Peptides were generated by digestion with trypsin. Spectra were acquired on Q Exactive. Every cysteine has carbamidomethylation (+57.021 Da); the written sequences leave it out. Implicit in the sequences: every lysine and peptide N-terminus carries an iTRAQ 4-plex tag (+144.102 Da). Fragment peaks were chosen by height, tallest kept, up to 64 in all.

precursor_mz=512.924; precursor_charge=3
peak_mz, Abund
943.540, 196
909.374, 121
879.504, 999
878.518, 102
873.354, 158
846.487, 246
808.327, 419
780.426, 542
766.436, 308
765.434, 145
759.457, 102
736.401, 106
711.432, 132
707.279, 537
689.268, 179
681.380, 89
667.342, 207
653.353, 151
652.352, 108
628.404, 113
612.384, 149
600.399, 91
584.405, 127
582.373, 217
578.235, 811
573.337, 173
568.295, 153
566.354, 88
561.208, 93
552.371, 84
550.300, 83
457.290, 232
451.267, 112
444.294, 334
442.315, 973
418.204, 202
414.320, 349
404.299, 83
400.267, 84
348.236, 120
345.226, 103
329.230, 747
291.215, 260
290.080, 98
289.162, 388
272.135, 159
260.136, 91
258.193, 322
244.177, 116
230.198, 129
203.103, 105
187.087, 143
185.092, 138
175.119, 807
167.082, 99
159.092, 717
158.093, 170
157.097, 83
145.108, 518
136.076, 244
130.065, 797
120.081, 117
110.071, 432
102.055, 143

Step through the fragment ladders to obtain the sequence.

Precursor (3+) at m/z 512.924: neutral mass 1535.750 Da.

y series, read from the C-terminus, beginning at water plus a proton (19.018):
y1 175.119: +156.101 = R
y2 289.162: +114.043 = N
y3 418.204: +129.042 = E
y4 578.235: +160.031 = C(+57.02)
y5 707.279: +129.044 = E
y6 808.327: +101.048 = T
y7 909.374: +101.047 = T
MH+ minus the last y ion: 627.38 = an unresolved gap

Take a proton (1.007) as the start and read the b series from the N-terminus:
b1 258.193: +257.186 = L/I with the terminal +144.10
b2 329.230: +71.037 = A
b3 442.315: +113.085 = L/I

Given the precursor mass, the b ion at 442.315 and the y ion at 909.374 break bonds that are 186.08 apart: W

Peptide match IAIWTTECENR; calc. mass 1535.752 Da. Caveat: nothing in these steps tells L from I.

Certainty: secure, 99%
Ion assignments: y1 +R at 175.12, y2 +N at 289.16, y3 +E at 418.20, y4 +C at 578.24, y5 +E at 707.28, y6 +T at 808.33, y7 +T at 909.37, b1 +I at 258.19, b2 +A at 329.23, b3 +I at 442.32, y1-NH3 at 158.09, y2-NH3 at 272.14, y4-NH3 at 561.21, y5-H2O at 689.27, b5-H2O at 711.43, a1 at 230.20, a3 at 414.32, int(TT-H2O) at 185.09, int(TT) at 203.10, int(EC) at 290.08, E immonium at 102.06, W immonium at 159.09, intact tag at 145.11